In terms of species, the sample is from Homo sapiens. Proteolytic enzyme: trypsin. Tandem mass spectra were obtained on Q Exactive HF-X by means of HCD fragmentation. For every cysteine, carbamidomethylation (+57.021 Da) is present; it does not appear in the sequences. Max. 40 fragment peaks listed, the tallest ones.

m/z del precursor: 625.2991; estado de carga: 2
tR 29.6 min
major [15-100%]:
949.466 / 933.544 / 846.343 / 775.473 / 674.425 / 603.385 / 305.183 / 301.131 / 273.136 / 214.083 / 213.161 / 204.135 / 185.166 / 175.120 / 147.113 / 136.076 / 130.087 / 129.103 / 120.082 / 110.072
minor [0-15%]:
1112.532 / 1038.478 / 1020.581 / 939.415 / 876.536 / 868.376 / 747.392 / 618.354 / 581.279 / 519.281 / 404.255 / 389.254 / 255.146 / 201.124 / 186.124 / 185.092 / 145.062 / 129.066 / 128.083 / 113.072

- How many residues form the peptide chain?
  It contains 10 residues.

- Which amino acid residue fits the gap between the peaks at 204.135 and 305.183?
  The step is 101.048; threonine (T) has residue mass 101.048 and matches it.

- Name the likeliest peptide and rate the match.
  - HYW(+15.99)EVDVTGK, fairly high

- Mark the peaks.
  110.072 (imm H), 129.103 (y(1)-H2O), 301.131 (b(2)), 273.136 (a(2)), 147.113 (y(1)), 204.135 (y(2)), 136.076 (imm Y), 305.183 (y(3)), 130.087 (y(1)-NH3), 846.343 (b(6)), 949.466 (y(8)), 404.255 (y(4)), 1112.532 (y(9)), 186.124 (y(2)-H2O), 747.392 (y(7)), 201.124 (int VT), 618.354 (y(6)), 519.281 (y(5))

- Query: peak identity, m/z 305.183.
  The ion at m/z 305.183 is y(3), corresponding to the last 3 residues (TGK), charge 1+.

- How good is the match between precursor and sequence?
  A theoretical m/z of 625.2960 puts the error at +4.9 ppm.

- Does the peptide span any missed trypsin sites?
  No missed sites.

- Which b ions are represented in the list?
  b2 and b6.